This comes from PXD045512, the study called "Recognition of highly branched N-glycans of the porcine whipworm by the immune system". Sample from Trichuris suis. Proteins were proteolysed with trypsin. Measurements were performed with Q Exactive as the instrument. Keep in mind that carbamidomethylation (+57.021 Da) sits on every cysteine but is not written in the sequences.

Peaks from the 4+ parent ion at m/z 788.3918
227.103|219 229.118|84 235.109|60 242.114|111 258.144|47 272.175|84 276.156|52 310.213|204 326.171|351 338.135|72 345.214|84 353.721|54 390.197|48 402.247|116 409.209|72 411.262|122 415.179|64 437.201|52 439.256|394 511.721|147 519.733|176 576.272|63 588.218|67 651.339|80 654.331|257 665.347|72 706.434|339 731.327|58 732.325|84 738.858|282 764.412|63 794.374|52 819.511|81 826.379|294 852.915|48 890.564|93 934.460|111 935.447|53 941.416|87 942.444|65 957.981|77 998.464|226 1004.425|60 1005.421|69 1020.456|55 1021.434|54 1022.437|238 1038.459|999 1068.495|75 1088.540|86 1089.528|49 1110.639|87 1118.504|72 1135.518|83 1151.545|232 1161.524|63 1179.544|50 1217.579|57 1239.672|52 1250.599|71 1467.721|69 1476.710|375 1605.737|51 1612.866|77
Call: YASICQQNGLVPIVEPEVLPDGDHDLNR with an M+2 precursor
Probability: 99%
Modified residues: only the fixed ones
Chemical formula: C136H214N38O46S
Calculated mass: 3147.5295 Da
Matched intensity: 64%
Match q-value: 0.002
Protein match: Fructose-bisphosphate aldolase (M513_00518, A0A085MNM9)
Residues: 205-232
Taxon: Trichuris suis
Neutral mass: 3149.538 Da (M+2 peak)
Residues the ladder does not order: Y1-A2, S3-G9, P12-I13, P16-E17, G22-D23, H24-D25, L26-R28
Ion assignments:
* 227.103 = int EP
* 229.118 = int VE
* 235.109 = b2
* 310.213 = int LVP
* 326.171 = int VEP
* 402.247 = y3
* 439.256 = int PIVE
* 519.733 = y9^2
* 576.272 = y10^2
* 651.339 = int PEVLPD
* 654.331 = y5
* 665.347 = int PIVEPE
* 738.858 = y13^2
* 794.374 = y14-H2O^2
* 826.379 = y7
* 852.915 = y15^2
* 941.416 = y8
* 957.981 = y17^2
* 1004.425 = b9-H2O
* 1005.421 = b9-H2O+i
* 1020.456 = y9-H2O
* 1021.434 = y9-NH3
* 1022.437 = b9
* 1038.459 = y9
* 1118.504 = b10-NH3
* 1135.518 = b10
* 1151.545 = y10
* 1250.599 = y11
* 1476.710 = y13
* 1605.737 = y14